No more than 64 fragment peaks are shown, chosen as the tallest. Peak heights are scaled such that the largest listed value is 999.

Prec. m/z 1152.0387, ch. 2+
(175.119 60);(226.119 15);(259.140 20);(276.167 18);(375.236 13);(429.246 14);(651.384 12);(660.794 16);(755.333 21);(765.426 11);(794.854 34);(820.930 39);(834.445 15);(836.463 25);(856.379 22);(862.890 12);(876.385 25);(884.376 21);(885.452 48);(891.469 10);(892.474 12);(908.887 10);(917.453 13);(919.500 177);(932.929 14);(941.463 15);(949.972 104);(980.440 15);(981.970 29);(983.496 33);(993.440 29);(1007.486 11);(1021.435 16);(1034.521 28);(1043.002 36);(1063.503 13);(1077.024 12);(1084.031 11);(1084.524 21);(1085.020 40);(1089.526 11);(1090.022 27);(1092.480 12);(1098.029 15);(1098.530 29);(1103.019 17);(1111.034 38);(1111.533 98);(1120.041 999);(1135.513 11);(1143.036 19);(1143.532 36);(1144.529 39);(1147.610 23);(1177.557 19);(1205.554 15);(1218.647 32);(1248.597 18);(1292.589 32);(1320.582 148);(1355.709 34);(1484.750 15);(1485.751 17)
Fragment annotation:
ion	m/z
y1 +R	175.119
y2 +T	276.167
y3 +V	375.236
y5 +YL	651.384
y6 +N	765.426
y7 +A	836.463
y8 +M[Oxidation]	983.496
y9 +D	1098.530
y15 2+	917.453
y16 2+ +E	981.970
b2 +[Delta:H(2)C(2)]-QA	226.119
b6	755.333
b7 +E	884.376
b8 +H	1021.435
b9 +A	1092.480
b10 +L	1205.554
b11 +D	1320.582
b11 2+	660.794
y2-NH3	259.140
y8-CH4SO	919.500
y9-CH4SO	1034.521
y10-CH4SO	1147.610
y11-CH4SO	1218.647
y12-CH4SO	1355.709
y13-CH4SO	1484.750
y15-CH4SO 2+	885.452
y16-CH4SO 2+	949.972
a7	856.379
a8	993.440
a10	1177.557
a11	1292.589
precursor-CH4SO 2+	1120.041
precursor-H2O 2+	1143.036
precursor-NH3 2+	1143.532
y13-CH4SO iso1	1485.751
Possible identities:
- [Delta:H(2)C(2)]-QADEEREHALDM[Oxidation]ANYLVTR, probability 90%
Modifications: an acetaldehyde adduct on the N-terminus and oxidation on M12
Precursor mass error: -0.9 ppm
Explained intensity: 77%
Cleavages seen: 15 of 18
Observed mass: 2302.063 Da
Order not shown by the fragments: Q1-A2, E5-R6, Y15-L16

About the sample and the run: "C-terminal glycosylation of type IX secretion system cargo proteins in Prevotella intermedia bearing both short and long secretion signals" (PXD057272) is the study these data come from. Organism(s): Prevotella intermedia ATCC 25611 = DSM 20706. Sample conditions: strain: ATCC 25611; medium: brain-heart infusion and tryptic soy broth with hemin, vitamin K and cysteine; time: 24 h growth. Digestion: trypsin. The experiment used Orbitrap Fusion Lumos as its mass spectrometer.